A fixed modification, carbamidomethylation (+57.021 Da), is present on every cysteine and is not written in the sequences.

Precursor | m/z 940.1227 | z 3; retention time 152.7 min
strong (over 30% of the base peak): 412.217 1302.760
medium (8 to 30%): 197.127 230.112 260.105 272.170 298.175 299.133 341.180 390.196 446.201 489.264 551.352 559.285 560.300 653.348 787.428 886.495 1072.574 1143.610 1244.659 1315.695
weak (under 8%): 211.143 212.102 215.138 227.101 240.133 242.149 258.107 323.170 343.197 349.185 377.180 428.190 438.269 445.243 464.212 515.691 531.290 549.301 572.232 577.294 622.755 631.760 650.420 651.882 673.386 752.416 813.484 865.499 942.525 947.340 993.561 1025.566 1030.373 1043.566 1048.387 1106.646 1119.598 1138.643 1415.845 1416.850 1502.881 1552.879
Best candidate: MQEQDEDATLTQLATAWVNIAVGGEK, probability 99%
Modified residues: none
Chemical formula: C120H192N32O44S
Explained intensity: 25%
Backbone bonds with an ion: 13 of 25
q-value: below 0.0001
From protein: Coatomer subunit epsilon (COPE, A0A671YVX1)
Observed mass: 2817.346 Da
Order not shown by the fragments: M1-Q2, E3-A8, L10-L13, G23-K26
Peaks accounted for: y10 = 1072.574 | y4 = 390.196 | y9 = 886.495 | y8 = 787.428 | y12 = 1244.659 | b2 = 260.105 | y6 = 560.300 | y11 = 1143.610 | y13 = 1315.695 | y5 = 489.264 | b9-H2O = 1030.373 | b9 = 1048.387 | b8 = 947.340 | int LTQ = 343.197 | y7 = 673.386

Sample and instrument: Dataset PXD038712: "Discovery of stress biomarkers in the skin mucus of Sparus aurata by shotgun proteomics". The sample derives from Sparus aurata. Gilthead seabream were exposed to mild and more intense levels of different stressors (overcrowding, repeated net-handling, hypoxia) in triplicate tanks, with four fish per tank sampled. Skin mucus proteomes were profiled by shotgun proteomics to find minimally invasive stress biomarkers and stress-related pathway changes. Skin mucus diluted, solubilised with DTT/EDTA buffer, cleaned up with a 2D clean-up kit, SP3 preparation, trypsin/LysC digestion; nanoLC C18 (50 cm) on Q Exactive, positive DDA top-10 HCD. Sample conditions: material: skin mucus; treatment: hypoxia. Proteolytic enzyme: trypsin. Spectrometer: Q Exactive.